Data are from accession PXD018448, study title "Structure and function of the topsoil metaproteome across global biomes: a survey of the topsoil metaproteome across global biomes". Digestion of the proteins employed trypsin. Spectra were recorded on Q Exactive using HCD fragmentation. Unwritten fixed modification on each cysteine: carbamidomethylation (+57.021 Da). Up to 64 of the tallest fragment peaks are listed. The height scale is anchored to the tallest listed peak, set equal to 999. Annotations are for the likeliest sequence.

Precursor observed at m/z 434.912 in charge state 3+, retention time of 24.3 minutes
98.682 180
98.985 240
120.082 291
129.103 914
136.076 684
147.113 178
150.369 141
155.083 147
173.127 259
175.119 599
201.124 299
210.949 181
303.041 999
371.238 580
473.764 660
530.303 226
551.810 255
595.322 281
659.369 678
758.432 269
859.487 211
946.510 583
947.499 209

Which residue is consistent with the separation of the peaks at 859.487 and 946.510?
For a gap of 87.023, the match is serine (S), with residue mass 87.032.

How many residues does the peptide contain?
12 residues in total.

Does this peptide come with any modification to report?
No modifications to list.

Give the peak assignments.
a2 = 173.13, y1 = 175.12, b2 = 201.12, y3 = 371.24, y8^2 = 473.76, y10^2 = 551.81, y11^2 = 595.32, y5 = 659.37, y6 = 758.43, y7 = 859.49, y8 = 946.51

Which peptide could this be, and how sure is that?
{"LSGVSTVCKPVR": "99%"}

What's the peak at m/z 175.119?
mz=175.119; ion=y1; description=the last residue (R), charge 1+

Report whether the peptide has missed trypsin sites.
No missed sites.